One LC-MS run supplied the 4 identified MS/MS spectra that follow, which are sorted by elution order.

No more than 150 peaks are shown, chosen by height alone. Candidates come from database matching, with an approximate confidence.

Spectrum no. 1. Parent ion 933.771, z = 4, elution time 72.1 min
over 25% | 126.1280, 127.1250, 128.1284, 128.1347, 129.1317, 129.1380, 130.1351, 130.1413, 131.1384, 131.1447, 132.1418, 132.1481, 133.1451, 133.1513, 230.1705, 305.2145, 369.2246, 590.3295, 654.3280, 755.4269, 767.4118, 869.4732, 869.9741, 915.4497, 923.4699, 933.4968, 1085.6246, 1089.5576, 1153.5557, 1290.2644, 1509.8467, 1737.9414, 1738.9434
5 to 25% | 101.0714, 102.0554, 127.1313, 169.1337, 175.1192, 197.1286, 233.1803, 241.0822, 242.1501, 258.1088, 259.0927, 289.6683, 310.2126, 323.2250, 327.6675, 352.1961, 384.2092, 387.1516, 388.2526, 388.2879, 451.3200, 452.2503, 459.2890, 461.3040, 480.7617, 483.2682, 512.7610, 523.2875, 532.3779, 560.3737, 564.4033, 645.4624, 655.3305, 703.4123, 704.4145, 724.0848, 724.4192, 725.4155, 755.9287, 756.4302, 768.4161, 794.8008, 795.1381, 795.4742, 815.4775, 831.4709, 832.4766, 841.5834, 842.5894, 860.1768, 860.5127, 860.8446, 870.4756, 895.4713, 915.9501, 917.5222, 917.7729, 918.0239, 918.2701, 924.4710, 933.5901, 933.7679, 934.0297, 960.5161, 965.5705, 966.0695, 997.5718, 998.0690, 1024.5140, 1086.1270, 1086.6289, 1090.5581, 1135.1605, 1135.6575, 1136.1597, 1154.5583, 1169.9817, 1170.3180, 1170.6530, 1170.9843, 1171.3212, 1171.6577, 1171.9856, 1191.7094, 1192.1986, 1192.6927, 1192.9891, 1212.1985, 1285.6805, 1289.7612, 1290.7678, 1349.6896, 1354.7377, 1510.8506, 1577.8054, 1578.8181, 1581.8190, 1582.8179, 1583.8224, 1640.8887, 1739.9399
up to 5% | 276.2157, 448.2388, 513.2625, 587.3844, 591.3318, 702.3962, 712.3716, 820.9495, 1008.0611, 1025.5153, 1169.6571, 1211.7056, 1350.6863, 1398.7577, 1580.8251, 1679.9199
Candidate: [+304.2071]-M[+15.9949]AMLQEEPVIVK[+304.2071]PMPGK[+304.2071]PNTQNPPR as its M+1 isotope [99%]
Molecular formula: C146[13C]21H279N37[15N]6O45S3 | Observed mass: 3731.055 Da (M+1 peak) | Order not fixed by the main ion series: P8-V9, P15-K17, P18-N19, T20-Q21
Fragment ions: imm. Q = 101.0714, imm. E = 102.0554, reporter ion = 126.1280, reporter ion = 127.1250, reporter ion = 127.1313, reporter ion = 128.1284, reporter ion = 128.1347, reporter ion = 129.1317, reporter ion = 129.1380, reporter ion = 130.1351, reporter ion = 130.1413, reporter ion = 131.1384, reporter ion = 131.1447, reporter ion = 132.1418, reporter ion = 132.1481, reporter ion = 133.1451, reporter ion = 133.1513, int PV-CO = 169.1337, y1 = 175.1192, int PV = 197.1286, int EE-H2O = 241.0822, int LQ = 242.1501, int QE = 258.1088, int EE = 259.0927, cleaved tag = 305.2145, int PVI = 310.2126, y3-NH3 = 352.1961, y3 = 369.2246, int QEE = 387.1516, b1 = 452.2503, b2-CH4SO = 459.2890, y4 = 483.2682, b2 = 523.2875, int VK[+304.2071] = 532.3779, int PGK[+304.2071] = 587.3844, b3-CH4SO = 590.3295, b3-CH4SO isotope = 591.3318, int IVK[+304.2071] = 645.4624, b3 = 654.3280, b3 isotope = 655.3305, b4-CH4SO = 703.4123, b4-CH4SO isotope = 704.4145, y6 = 712.3716, y14^3 = 724.0848, y14^3 isotope = 724.4192, y11^2 = 755.4269, y11^2 isotope = 755.9287, y11^2 2nd isotope = 756.4302, b4 = 767.4118, b4 isotope = 768.4161, y16^3 = 794.8008, y16^3 isotope = 795.1381, y16^3 2nd isotope = 795.4742, int PMPGK[+304.2071] = 815.4775, y12^2 = 820.9495, b5-CH4SO = 831.4709, b5-CH4SO isotope = 832.4766, int PVIVK[+304.2071] = 841.5834, int PVIVK[+304.2071] isotope = 842.5894, y18^3 = 860.1768, y18^3 isotope = 860.5127, y18^3 2nd isotope = 860.8446, y13^2 = 869.4732, y13^2 isotope = 869.9741, y13^2 2nd isotope = 870.4756, b5 = 895.4713, p-CH4SO^4 = 917.5222, p-CH4SO^4 isotope = 917.7729, p-CH4SO^4 2nd isotope = 918.0239, p-CH4SO^4 3rd isotope = 918.2701, y8 = 923.4699, y8 isotope = 924.4710, b6-CH4SO = 960.5161, b12^2 = 997.5718, b12^2 isotope = 998.0690, b6 = 1024.5140, b6 isotope = 1025.5153, y14^2 = 1085.6246, y14^2 isotope = 1086.1270, y14^2 2nd isotope = 1086.6289, b7-CH4SO = 1089.5576, b7-CH4SO isotope = 1090.5581, y15^2 = 1135.1605, y15^2 isotope = 1135.6575, y15^2 2nd isotope = 1136.1597, b7 = 1153.5557, b7 isotope = 1154.5583, y16^2 = 1191.7094, b9-CH4SO = 1285.6805, y18^2 = 1289.7612, y18^2 isotope = 1290.2644, y18^2 2nd isotope = 1290.7678, b9 = 1349.6896, b9 isotope = 1350.6863, b10-CH4SO = 1398.7577, y11 = 1509.8467, y11 isotope = 1510.8506, y12 = 1640.8887, y13 = 1737.9414, y13 isotope = 1738.9434, y13 2nd isotope = 1739.9399

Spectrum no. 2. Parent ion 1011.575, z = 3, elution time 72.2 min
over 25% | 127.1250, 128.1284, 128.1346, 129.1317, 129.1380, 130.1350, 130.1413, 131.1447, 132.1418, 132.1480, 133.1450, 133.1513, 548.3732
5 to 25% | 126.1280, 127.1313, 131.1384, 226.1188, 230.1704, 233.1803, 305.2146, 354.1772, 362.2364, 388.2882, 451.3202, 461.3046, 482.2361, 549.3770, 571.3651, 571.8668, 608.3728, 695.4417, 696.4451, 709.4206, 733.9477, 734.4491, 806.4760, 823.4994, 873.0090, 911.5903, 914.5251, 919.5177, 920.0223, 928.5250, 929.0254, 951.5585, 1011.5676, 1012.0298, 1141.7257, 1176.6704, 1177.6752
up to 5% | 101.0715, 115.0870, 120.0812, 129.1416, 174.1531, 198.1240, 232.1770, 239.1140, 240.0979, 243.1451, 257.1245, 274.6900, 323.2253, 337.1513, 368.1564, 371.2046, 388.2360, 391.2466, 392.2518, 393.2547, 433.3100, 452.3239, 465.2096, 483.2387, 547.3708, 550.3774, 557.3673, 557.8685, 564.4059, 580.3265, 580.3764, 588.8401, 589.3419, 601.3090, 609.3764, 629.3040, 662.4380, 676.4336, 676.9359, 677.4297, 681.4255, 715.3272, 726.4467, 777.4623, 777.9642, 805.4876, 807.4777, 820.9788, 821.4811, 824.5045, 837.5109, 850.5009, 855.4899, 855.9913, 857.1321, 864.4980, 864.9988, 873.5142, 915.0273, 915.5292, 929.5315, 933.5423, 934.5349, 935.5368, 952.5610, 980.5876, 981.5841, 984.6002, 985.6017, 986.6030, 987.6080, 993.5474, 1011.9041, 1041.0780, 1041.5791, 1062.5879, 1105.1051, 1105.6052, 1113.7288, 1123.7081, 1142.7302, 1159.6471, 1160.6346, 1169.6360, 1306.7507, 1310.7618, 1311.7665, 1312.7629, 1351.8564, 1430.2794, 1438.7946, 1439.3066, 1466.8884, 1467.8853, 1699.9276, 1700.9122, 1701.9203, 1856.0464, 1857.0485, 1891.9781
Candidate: [+304.2071]-GVFTK[+304.2071]PIDSSSQPQQQFPK[+304.2071] as its M+1 isotope [99%]
Molecular formula: C119[13C]21H222N28[15N]6O39 | Observed mass: 3031.703 Da (M+1 peak) | Order not fixed by the main ion series: P6-I7, P13-Q14
Fragment ions: imm. Q = 101.0715, imm. F = 120.0812, reporter ion = 126.1280, reporter ion = 127.1250, reporter ion = 127.1313, reporter ion = 128.1284, reporter ion = 128.1346, reporter ion = 129.1317, reporter ion = 129.1380, reporter ion = 129.1416, reporter ion = 130.1350, reporter ion = 130.1413, reporter ion = 131.1384, reporter ion = 131.1447, reporter ion = 132.1418, reporter ion = 132.1480, reporter ion = 133.1450, reporter ion = 133.1513, int QP-CO = 198.1240, int QP = 226.1188, int QQ = 257.1245, y2^2 = 274.6900, cleaved tag = 305.2146, int QPQ = 354.1772, b1 = 362.2364, a2 = 433.3100, y1 = 451.3202, y1 isotope = 452.3239, b2 = 461.3046, int QPQQ = 482.2361, int QPQQ isotope = 483.2387, y2 = 548.3732, y2 isotope = 549.3770, y2 2nd isotope = 550.3774, b5^2 = 571.3651, b5^2 isotope = 571.8668, y7-NH3^2 = 580.3265, a3 = 580.3764, y7^2 = 588.8401, y7^2 isotope = 589.3419, b3 = 608.3728, b3 isotope = 609.3764, int PQQQF = 629.3040, b7^2 = 676.4336, b7^2 isotope = 676.9359, y3-H2O = 677.4297, a4 = 681.4255, y3 = 695.4417, y3 isotope = 696.4451, b4 = 709.4206, b8^2 = 733.9477, b8^2 isotope = 734.4491, b9^2 = 777.4623, b9^2 isotope = 777.9642, y4-H2O = 805.4876, y4-NH3 = 806.4760, y4-NH3 isotope = 807.4777, b10^2 = 820.9788, b10^2 isotope = 821.4811, y4 = 823.4994, y4 isotope = 824.5045, b11-H2O^2 = 855.4899, b11-H2O^2 isotope = 855.9913, b11^2 = 864.4980, b11^2 isotope = 864.9988, b12-H2O^2 = 919.5177, b12-H2O^2 isotope = 920.0223, b12^2 = 928.5250, b12^2 isotope = 929.0254, b12^2 2nd isotope = 929.5315, y5-NH3 = 934.5349, y5-NH3 isotope = 935.5368, y5 = 951.5585, y5 isotope = 952.5610, b14^2 = 1041.0780, b14^2 isotope = 1041.5791, y6-NH3 = 1062.5879, b15^2 = 1105.1051, b15^2 isotope = 1105.6052, a5 = 1113.7288, b5-H2O = 1123.7081, b5 = 1141.7257, b5 isotope = 1142.7302, y7-NH3 = 1159.6471, b16-NH3^2 = 1160.6346, y7 = 1176.6704, y7 isotope = 1177.6752, b7 = 1351.8564, b8 = 1466.8884, b8 isotope = 1467.8853, b12 = 1856.0464, b12 isotope = 1857.0485

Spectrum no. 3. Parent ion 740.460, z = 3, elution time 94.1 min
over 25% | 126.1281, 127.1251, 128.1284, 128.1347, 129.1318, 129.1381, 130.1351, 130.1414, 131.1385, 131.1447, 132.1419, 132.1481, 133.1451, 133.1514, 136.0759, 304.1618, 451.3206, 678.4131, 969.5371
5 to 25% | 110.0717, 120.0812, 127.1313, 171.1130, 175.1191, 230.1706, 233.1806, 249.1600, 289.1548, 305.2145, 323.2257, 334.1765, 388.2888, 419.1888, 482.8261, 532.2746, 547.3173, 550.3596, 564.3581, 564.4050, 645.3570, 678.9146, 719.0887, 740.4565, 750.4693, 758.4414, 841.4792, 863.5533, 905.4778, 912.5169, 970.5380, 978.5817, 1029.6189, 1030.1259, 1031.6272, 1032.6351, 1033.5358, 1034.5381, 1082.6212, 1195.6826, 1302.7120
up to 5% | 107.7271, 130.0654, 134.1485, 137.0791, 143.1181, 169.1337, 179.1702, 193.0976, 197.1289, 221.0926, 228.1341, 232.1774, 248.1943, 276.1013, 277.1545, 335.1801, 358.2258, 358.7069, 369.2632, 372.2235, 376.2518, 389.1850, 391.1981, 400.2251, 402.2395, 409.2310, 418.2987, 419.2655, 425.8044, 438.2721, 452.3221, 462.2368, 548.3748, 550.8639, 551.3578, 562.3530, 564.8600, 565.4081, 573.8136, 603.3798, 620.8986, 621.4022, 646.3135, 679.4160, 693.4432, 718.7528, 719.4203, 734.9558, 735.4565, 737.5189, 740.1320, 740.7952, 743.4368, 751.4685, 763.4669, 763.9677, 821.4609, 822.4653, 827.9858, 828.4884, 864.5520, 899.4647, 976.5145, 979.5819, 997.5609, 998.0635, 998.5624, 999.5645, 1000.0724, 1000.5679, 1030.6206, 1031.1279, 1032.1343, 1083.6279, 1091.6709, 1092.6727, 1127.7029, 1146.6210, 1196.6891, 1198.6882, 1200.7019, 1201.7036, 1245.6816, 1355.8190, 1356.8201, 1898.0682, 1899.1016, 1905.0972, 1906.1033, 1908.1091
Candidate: [+304.2071]-K[+304.2071]LNYLDIGEIK[+304.2071] as its M+1 isotope [99%]
Molecular formula: C84[13C]21H175N17[15N]6O27 | Observed mass: 2218.358 Da (M+1 peak) | Order not fixed by the main ion series: none
Fragment ions: reporter ion = 126.1281, reporter ion = 127.1251, reporter ion = 127.1313, reporter ion = 128.1284, reporter ion = 128.1347, reporter ion = 129.1318, reporter ion = 129.1381, reporter ion = 130.1351, reporter ion = 130.1414, reporter ion = 131.1385, reporter ion = 131.1447, reporter ion = 132.1419, reporter ion = 132.1481, reporter ion = 133.1451, reporter ion = 133.1514, reporter ion = 134.1485, imm. Y = 136.0759, imm. Y isotope = 137.0791, cleaved tag = 305.2145, b1^2 = 369.2632, int LNY = 391.1981, b2^2 = 425.8044, y1 = 451.3206, y1 isotope = 452.3221, b3^2 = 482.8261, b4^2 = 564.3581, y2 = 564.4050, b4^2 isotope = 564.8600, y2 isotope = 565.4081, b5^2 = 620.8986, b5^2 isotope = 621.4022, b6^2 = 678.4131, b6^2 isotope = 678.9146, b6^2 2nd isotope = 679.4160, y3 = 693.4432, b7^2 = 734.9558, b7^2 isotope = 735.4565, b1 = 737.5189, p^3 = 740.1320, y4 = 750.4693, y4 isotope = 751.4685, b8^2 = 763.4669, b8^2 isotope = 763.9677, b9^2 = 827.9858, b9^2 isotope = 828.4884, y5 = 863.5533, y5 isotope = 864.5520, y6 = 978.5817, y6 isotope = 979.5819, y7 = 1091.6709, y7 isotope = 1092.6727, b4 = 1127.7029, b6 = 1355.8190, b6 isotope = 1356.8201

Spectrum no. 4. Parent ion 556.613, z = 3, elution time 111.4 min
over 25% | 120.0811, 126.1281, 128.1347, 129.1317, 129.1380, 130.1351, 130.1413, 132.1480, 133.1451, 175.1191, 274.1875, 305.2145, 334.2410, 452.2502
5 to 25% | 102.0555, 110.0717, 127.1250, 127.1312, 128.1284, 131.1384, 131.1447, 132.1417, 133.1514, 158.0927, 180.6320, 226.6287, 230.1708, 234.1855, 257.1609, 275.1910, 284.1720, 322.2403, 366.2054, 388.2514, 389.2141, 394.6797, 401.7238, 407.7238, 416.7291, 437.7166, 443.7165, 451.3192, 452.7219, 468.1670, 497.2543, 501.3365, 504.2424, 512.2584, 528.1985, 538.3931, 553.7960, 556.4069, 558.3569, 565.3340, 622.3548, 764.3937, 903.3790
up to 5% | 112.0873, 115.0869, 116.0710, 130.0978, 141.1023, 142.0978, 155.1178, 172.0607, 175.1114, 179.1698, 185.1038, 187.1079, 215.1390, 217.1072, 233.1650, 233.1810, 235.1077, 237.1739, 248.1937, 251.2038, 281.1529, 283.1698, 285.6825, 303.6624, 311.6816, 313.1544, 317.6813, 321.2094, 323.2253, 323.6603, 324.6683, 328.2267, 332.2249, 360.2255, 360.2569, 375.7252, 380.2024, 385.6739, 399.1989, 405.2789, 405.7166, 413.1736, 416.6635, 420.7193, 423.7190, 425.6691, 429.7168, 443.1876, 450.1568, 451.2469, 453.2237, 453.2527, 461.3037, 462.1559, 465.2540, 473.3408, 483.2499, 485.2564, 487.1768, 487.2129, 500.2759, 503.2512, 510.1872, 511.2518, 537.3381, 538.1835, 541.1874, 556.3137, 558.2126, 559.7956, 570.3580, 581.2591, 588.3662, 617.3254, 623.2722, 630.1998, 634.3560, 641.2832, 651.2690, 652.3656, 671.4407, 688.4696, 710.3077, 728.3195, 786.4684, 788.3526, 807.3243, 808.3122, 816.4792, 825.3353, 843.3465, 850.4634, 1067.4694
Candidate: [+304.2071]-M[+15.9949]LSLDFLDDVR plus an aluminium ion in place of three protons (+23.958 Da), site not determined [90%]
Observed mass: 1666.817 Da
Fragment ions: imm. R-NH3 = 112.0873, imm. F = 120.0811, reporter ion = 126.1281, reporter ion = 127.1250, reporter ion = 127.1312, reporter ion = 128.1284, reporter ion = 128.1347, reporter ion = 129.1317, reporter ion = 129.1380, reporter ion = 130.1351, reporter ion = 130.1413, reporter ion = 131.1384, reporter ion = 131.1447, reporter ion = 132.1417, reporter ion = 132.1480, reporter ion = 133.1451, reporter ion = 133.1514, y1-NH3 = 158.0927, y1 = 175.1191, y2-NH3 = 257.1609, y2 = 274.1875, y2 isotope = 275.1910, cleaved tag = 305.2145, y6-H2O^2 = 385.6739, y3 = 389.2141, y6^2 = 394.6797, y7-H2O^2 = 443.1876, b1 = 452.2502, b1 isotope = 453.2527, b2-CH4SO = 501.3365, y4-H2O = 510.1872, y4 = 528.1985, a2 = 537.3381, b2 = 565.3340, b3-CH4SO = 588.3662, y5-H2O = 623.2722, b3-H2O = 634.3560, y5 = 641.2832, b3 = 652.3656, y6 = 788.3526, b5-CH4SO = 816.4792, y7 = 903.3790

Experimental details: Experimental condition: organism: Homo sapiens; influenza A virus; strain: A549; material: cells; fraction: F13. Digest: trypsin. MS/MS fragmentation: HCD.